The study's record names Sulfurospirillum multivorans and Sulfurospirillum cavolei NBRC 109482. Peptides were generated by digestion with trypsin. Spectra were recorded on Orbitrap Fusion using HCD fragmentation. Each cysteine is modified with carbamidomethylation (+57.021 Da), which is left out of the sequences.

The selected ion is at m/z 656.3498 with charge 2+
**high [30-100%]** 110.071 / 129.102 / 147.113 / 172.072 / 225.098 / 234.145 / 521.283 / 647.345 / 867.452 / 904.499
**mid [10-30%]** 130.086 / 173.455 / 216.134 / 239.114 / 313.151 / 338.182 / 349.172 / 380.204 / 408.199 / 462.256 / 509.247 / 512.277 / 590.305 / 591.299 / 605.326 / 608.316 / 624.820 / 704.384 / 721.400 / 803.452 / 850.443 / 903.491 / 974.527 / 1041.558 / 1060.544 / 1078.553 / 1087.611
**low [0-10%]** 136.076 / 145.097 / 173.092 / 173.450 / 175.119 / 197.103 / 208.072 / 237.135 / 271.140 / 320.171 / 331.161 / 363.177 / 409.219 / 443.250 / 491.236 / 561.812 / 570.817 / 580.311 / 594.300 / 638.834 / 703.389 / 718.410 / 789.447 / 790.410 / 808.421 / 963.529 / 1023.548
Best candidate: GNVHTVIEIDSK
Estimated probability: 99%
Runners-up: nothing close
Molecular formula: C56H94N16O20; Precursor mass error: +1.5 ppm; Cleavages seen: 10 of 11; Stretches of unproven order: G1-N2
Interpreted peaks: 110.071 is H immonium, 129.102 is y1-H2O, 130.086 is y1-NH3, 147.113 is y1, 172.072 is b2, 216.134 is y2-H2O, 234.145 is y2, 237.135 is internal-VH, 239.114 is internal-HT, 271.140 is b3, 320.171 is internal-VHT-H2O, 331.161 is y3-H2O, 338.182 is internal-VHT, 349.172 is y3, 380.204 is a4, 408.199 is b4, 443.250 is internal-TVIE, 462.256 is y4, 491.236 is b5-H2O, 509.247 is b5, 512.277 is y9-H2O 2+, 521.283 is y9 2+, 561.812 is y10-H2O 2+, 570.817 is y10 2+, 590.305 is b6-H2O, 591.299 is y5, 608.316 is b6, 647.345 is p-H2O 2+, 703.389 is b7-H2O, 704.384 is y6, 721.400 is b7, 803.452 is y7, 850.443 is b8, 904.499 is y8, 963.529 is b9, 1023.548 is y9-H2O, 1041.558 is y9, 1060.544 is b10-H2O, 1078.553 is b10